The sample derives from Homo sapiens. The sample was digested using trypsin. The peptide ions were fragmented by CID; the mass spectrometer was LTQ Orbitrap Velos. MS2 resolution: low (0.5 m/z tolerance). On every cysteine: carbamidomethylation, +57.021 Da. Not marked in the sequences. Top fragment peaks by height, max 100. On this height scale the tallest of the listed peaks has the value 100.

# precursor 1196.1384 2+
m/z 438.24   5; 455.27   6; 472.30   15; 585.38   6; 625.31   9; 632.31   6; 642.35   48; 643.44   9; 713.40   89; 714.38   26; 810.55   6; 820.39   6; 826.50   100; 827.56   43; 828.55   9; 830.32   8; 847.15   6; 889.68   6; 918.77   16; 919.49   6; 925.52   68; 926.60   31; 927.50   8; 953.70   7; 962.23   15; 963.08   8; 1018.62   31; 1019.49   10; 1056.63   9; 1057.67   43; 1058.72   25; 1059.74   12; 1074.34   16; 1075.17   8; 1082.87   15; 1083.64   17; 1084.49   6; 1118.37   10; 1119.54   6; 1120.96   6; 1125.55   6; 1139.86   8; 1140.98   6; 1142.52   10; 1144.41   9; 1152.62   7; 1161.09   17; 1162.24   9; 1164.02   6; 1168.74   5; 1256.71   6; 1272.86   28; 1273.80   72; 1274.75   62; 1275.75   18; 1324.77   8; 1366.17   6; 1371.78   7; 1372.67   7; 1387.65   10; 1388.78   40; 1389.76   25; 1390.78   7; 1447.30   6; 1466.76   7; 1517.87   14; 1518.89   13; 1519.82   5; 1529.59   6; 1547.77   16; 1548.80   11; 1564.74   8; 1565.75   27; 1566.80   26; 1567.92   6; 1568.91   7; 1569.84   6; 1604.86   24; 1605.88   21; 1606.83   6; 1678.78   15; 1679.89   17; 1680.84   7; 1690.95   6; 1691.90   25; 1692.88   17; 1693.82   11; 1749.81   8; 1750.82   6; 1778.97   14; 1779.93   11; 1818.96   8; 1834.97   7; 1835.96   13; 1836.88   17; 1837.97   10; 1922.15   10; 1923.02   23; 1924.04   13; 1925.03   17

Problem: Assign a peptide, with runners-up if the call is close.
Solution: ILELSGSSSEDSEK[+4.0251]VIAGLYQR[+6.0201]
Reliability: 99%

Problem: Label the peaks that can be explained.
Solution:
826.50 y7
713.40 y6
1273.80 y11
925.52 y8
1274.75 y11 iso1
642.35 y5
827.56 y7 iso1
1057.67 y9
1388.78 y12
1018.62 y19 2+
926.60 y8 iso1
1565.75 b15
714.38 y6 iso1
1566.80 b15 iso1
1058.72 y9 iso1
1389.76 y12 iso1
1691.90 y15
1604.86 y14
1923.02 y18
1605.88 y14 iso1
1679.89 b16 iso1
1692.88 y15 iso1
1836.88 y17 iso1
918.77 y17 2+
1547.77 b15-H2O
472.30 y3
962.23 y18 2+
1678.78 b16
1778.97 y16
1517.87 y13
1924.04 y18 iso1
1835.96 y17
1518.89 y13 iso1
1779.93 y16 iso1
643.44 y5 iso1
625.31 y5-NH3
1139.86 y21 2+
1749.81 b17
1818.96 y17-NH3
1466.76 b14
1371.78 y12-NH3
1750.82 b17 iso1
455.27 y3-NH3
1256.71 y11-NH3
1168.74 y10-H2O

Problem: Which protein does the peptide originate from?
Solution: DNA-dependent protein kinase catalytic subunit (PRKDC, P78527), residues 3359 to 3380.

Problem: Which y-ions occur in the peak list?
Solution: y3, y5, y6, y7, y8, y9, y11, y12, y13, y14, y15, y16, y17, y18, y19 and y21.

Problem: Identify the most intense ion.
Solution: m/z 826.50 is y7: the last 7 residues (IAGLYQR), charge 1+.